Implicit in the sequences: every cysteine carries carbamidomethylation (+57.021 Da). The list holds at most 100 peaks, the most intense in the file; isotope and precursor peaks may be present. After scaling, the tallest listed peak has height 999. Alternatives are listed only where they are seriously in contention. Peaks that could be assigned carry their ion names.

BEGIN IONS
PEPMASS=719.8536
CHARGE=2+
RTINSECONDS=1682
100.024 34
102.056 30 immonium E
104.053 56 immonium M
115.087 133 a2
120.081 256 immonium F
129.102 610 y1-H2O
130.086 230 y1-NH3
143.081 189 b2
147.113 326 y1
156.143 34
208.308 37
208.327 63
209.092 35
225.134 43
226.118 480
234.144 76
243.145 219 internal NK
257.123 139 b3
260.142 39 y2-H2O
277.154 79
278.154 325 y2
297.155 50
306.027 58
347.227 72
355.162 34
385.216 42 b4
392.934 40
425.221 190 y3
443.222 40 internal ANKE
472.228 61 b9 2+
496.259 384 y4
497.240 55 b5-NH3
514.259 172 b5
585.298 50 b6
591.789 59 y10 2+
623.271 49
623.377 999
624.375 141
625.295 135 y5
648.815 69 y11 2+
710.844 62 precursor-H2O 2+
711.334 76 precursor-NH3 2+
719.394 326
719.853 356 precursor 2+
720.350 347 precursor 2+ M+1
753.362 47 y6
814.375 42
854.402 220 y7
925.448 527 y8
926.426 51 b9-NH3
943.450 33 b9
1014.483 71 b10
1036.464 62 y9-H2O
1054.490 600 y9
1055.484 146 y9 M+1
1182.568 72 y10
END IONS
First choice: AANKEATQEAFMK (0.99)
Elemental formula: C61H99N17O21S; Calculated mass: 1437.6922 Da; Bond coverage: 11 of 12; Protein: Fructose-bisphosphate aldolase B (ALDOB, P05062); Protein positions: 318-330; Protein's organism: Homo sapiens; Precursor neutral mass: 1437.693 Da

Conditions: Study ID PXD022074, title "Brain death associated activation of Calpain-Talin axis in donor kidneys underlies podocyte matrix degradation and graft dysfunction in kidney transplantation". Organism(s): Homo sapiens. Peptides were produced with trypsin as the protease. The instrument used was Q Exactive HF.